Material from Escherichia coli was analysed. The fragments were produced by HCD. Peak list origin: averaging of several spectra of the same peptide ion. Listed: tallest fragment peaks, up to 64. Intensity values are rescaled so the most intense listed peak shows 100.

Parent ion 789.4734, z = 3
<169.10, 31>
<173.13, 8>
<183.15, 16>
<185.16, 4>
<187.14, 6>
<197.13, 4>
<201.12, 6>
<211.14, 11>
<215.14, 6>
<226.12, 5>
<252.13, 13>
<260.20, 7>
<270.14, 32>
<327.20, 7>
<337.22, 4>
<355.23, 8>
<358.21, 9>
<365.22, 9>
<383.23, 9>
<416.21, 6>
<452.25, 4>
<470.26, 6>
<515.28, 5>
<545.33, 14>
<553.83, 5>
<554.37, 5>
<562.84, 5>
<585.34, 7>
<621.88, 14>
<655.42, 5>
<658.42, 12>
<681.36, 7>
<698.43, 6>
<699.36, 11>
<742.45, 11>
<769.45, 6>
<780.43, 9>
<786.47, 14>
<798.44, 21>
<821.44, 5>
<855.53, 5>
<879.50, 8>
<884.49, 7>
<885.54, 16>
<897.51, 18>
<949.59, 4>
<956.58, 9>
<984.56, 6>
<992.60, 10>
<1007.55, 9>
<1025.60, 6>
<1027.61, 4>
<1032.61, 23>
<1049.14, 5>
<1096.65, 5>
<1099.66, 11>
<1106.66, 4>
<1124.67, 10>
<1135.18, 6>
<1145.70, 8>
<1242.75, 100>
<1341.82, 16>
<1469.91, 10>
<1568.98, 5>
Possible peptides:
- PATLSTGAVVKVPLFVQIGEVIK (prob. 99%)
Theoretical neutral mass: 2365.3985 Da
Share of listed intensity explained: 84%
Source protein: Elongation factor P (efp, P0A6N4)
Taxon: Escherichia coli
Ion assignments:
1242.75	y11
270.14	b3
169.10	b2
1032.61	y9
798.44	b9
897.51	b10
885.54	y8
183.15	int PL-CO
1341.82	y12
545.33	y5
621.88	y11(2+)
786.47	y7
252.13	b3-H2O
658.42	y6
211.14	int PL
1099.66	y21(2+)
992.60	y19(2+)
1124.67	b12
1469.91	y13
383.23	b4
365.22	b4-H2O
780.43	b9-H2O
358.21	int PLF
879.50	b10-H2O
173.13	int LS-CO
355.23	a4
1145.70	y10
260.20	y2
327.20	int GAVV
681.36	b8-H2O
585.34	int PLFVQ
698.43	int PLFVQI
187.14	int TL-CO
769.45	y7-NH3
1135.18	y22(2+)
215.14	int TL
470.26	b5
1025.60	b11
201.12	int LS
1568.98	y14
553.83	b12-H2O(2+)
562.84	b12(2+)
1049.14	y20(2+)
452.25	b5-H2O
197.13	int VP
1106.66	b12-H2O